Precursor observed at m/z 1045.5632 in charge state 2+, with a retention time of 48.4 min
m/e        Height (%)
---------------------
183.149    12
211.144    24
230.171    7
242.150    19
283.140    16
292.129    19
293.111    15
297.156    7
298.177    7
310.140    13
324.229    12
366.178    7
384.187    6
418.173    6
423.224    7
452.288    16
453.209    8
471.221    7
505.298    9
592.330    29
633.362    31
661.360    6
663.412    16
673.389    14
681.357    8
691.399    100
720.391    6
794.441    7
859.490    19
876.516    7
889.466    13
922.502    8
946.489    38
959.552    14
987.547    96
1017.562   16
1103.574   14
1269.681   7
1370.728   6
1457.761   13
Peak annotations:
| m/z | ion |
|---|---|
| 310.140 | y2 +QY |
| 423.224 | y3 +L |
| 633.362 | y5 +PL |
| 720.391 | y6 +S |
| 1103.574 | y10 |
| 505.298 | b2 +[TMT6plex]-FQ |
| 592.330 | b3 +S |
| 691.399 | b4 +V |
| 859.490 | b6 +PA |
| 987.547 | b7 +Q |
| 1269.681 | b10 +PGQ |
| 1370.728 | b11 +T |
| 1457.761 | b12 +S |
| 292.129 | y2-H2O |
| 293.111 | y2-NH3 |
| 673.389 | b4-H2O |
| 959.552 | a7 |
| 183.149 | PL-CO internal |
| 211.144 | PL internal |
| 242.150 | LQ internal |
| 283.140 | QPG internal |
| 297.156 | PAQ internal |
| 298.177 | SPL internal |
| 324.229 | PLL internal |
| 384.187 | PGQT internal |
| 452.288 | PLLQ internal |
| 471.221 | PGQTS internal |
| 230.171 | intact tag |
Match: [TMT6plex]-FQSVPAQPGQTSPLLQY (0.99)
Chemical formula: C93[13C]4H149N22[15N]O28; Source protein: Clathrin heavy chain 1 (Cltc, P11442); Protein's organism: Rattus norvegicus; Observed mass: 2089.112 Da; Specificity: one end was not made by the enzyme

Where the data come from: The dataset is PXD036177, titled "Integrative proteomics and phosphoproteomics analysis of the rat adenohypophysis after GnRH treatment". The specimen is from Rattus norvegicus. Sample conditions: material: adenohypophysis; multiplexed conditions: negative control and GnRH (gonadorelin) treated. Protease: trypsin. These are HCD spectra acquired on Q Exactive HF.